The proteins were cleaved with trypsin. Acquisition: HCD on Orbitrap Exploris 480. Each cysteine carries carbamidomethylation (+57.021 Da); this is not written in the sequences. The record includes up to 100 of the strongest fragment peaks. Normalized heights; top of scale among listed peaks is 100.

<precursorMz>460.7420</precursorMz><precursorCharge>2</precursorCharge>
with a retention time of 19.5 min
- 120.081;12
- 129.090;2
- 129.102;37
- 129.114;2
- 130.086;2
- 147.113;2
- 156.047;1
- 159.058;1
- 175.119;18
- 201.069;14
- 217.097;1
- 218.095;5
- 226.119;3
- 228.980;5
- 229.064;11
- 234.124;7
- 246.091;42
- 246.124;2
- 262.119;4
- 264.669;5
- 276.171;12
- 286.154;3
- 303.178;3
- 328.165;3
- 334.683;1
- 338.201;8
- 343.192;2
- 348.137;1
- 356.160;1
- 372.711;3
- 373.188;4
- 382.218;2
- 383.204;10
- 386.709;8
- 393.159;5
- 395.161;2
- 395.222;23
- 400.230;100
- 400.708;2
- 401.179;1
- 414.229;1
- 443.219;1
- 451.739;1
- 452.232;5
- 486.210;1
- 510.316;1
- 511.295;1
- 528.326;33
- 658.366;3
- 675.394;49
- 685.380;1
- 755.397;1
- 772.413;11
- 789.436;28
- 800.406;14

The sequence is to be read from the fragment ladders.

The precursor at m/z 460.7420 with charge 2+ has a neutral mass of 919.469 Da.

y series read C-terminus first; origin at water plus a proton (19.018):
y1 175.119: +156.101 = R
y2 303.178: +128.059 = Q
y3 400.230: +97.052 = P
y4 528.326: +128.096 = K
y5 675.394: +147.068 = F
y6 789.436: +114.042 = N
Step from the final y ion to the whole peptide (MH+): 131.04 = M

Start at 1.007 (a proton) and follow the b series from the N-terminus:
b2 246.091: +245.084 = possibly M + N
b3 393.159: +147.068 = F

matched_peptide = MNFKPQR; calculated_mass = 919.470 Da.

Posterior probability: 0.99
Fragment assignments: 120.081 is Imm-F, 129.114 is Imm-R, 175.119 is y1, 218.095 is a2, 226.119 is internal-PQ, 229.064 is b2-NH3, 234.124 is internal-NF-CO, 246.091 is b2, 262.119 is internal-NF, 264.669 is y4^2, 276.171 is internal-FK, 286.154 is y2-NH3, 303.178 is y2, 338.201 is y5^2, 382.218 is y3-H2O, 383.204 is y3-NH3, 386.709 is y6-NH3^2, 393.159 is b3, 395.222 is y6^2, 400.230 is y3, 451.739 is parent-H2O^2, 452.232 is parent-NH3^2, 510.316 is y4-H2O, 511.295 is y4-NH3, 528.326 is y4, 658.366 is y5-NH3, 675.394 is y5, 772.413 is y6-NH3, 789.436 is y6